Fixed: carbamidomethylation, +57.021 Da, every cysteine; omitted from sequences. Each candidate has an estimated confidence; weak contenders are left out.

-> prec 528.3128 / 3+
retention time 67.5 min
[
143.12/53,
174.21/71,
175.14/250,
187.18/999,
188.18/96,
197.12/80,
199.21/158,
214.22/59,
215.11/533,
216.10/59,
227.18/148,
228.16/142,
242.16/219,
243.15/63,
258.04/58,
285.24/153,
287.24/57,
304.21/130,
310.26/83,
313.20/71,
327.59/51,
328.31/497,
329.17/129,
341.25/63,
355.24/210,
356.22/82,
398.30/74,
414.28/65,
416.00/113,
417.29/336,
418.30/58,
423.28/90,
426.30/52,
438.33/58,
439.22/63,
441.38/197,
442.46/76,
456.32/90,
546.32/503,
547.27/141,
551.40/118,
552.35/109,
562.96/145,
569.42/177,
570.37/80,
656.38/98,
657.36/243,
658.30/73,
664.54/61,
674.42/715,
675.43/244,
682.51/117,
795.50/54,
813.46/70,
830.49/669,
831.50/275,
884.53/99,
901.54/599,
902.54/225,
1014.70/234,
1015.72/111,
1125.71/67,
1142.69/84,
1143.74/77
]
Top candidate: TLLLQIAK[+27.9949]QELER
ID confidence: 90%
Also possible: none
PTMs: formylation on K8
Calculated mass: 1581.9090 Da
Precursor error: +4.8 ppm
Matched intensity: 79%
Bonds covered: 11 of 12
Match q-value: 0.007
Source protein: Troponin I, cardiac muscle (TNNI3, P19429)
Taxon: Homo sapiens
Order not fixed by the main ion series: T1-L2
Peak identities: {"187.18": "a2", "674.42": "y5", "830.49": "y6", "901.54": "y7", "215.11": "b2", "546.32": "y4", "328.31": "b3", "417.29": "y3", "831.50": "y6+i", "175.14": "y1", "675.43": "y5+i", "657.36": "y5-NH3", "1014.70": "y8", "902.54": "y7+i", "441.38": "b4", "569.42": "b5", "285.24": "b5^2", "562.96": "y9-H2O^2", "547.27": "y4+i", "304.21": "y2", "551.40": "b5-H2O", "682.51": "b6", "416.00": "y6^2", "1015.72": "y8+i", "884.53": "y7-NH3", "656.38": "y5-H2O", "423.28": "b4-H2O", "1142.69": "y9", "310.26": "b3-H2O", "570.37": "b5+i", "197.12": "b2-H2O", "1143.74": "y9+i", "442.46": "b4+i", "658.30": "y5-NH3+i", "813.46": "y6-NH3", "1125.71": "y9-NH3", "664.54": "b6-H2O", "418.30": "y3+i", "287.24": "y2-NH3"}

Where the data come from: The sample under study is from Homo sapiens. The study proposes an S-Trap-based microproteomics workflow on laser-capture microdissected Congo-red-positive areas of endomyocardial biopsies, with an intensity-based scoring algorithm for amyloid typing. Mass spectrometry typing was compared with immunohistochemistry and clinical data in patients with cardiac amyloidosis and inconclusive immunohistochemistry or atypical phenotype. The sample: material: endomyocardial biopsy, amyloid-rich microdissected area; clinical group: cardiac amyloidosis; extract: S-Trap tryptic digest. The proteins were cleaved with trypsin. Instrument: Orbitrap Fusion; fragmentation: HCD. Expect fragment mass errors of up to 0.5 m/z.